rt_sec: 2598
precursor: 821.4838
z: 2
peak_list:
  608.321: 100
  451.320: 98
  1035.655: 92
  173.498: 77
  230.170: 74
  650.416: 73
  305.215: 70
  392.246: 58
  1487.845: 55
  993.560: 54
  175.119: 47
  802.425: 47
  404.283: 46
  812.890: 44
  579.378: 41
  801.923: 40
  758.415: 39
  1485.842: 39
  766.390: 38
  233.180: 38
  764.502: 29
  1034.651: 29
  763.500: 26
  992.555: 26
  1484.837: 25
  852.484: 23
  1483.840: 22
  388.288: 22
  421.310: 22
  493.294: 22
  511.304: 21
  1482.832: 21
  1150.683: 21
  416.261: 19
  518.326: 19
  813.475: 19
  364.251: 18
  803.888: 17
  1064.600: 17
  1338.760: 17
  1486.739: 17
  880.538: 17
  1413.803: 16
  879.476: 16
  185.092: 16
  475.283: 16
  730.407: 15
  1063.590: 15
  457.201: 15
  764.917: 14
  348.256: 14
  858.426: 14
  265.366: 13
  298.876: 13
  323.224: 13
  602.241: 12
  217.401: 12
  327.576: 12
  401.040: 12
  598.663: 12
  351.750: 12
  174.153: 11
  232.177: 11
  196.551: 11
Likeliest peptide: [TMTpro]-STDGTILAQK[TMTpro]
Reliability: confident, 99%
Modified residues: a TMTpro tag on the N-terminus and a TMTpro tag on K10 | Molecular formula: C59[13C]14H126N14[15N]4O23 | Monoisotopic mass: 1640.9594 Da | Error: -3.9 ppm | Share of listed intensity explained: 34% | Measured neutral mass: 1640.953 Da | Residues whose order the peaks leave open: G4-T5
Identified fragments: {"b3": 608.321, "y1": 451.320, "y3": 650.416, "tag ion": 305.215, "b1": 392.246, "y2": 579.378, "b5": 766.390, "y7": 1034.651, "y4": 763.500, "b7": 992.555, "b2": 493.294, "a1": 364.251, "b8 M+1": 1064.600, "b6": 879.476, "b2-H2O": 475.283, "b8": 1063.590}

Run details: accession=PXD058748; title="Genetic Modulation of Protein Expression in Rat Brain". Source species: Rattus norvegicus. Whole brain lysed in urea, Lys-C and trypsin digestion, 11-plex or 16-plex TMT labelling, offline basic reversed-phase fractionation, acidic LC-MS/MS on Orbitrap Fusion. Experimental condition: material: whole brain. Proteins were proteolysed with trypsin. Fragmentation by HCD; spectra measured on Orbitrap Fusion.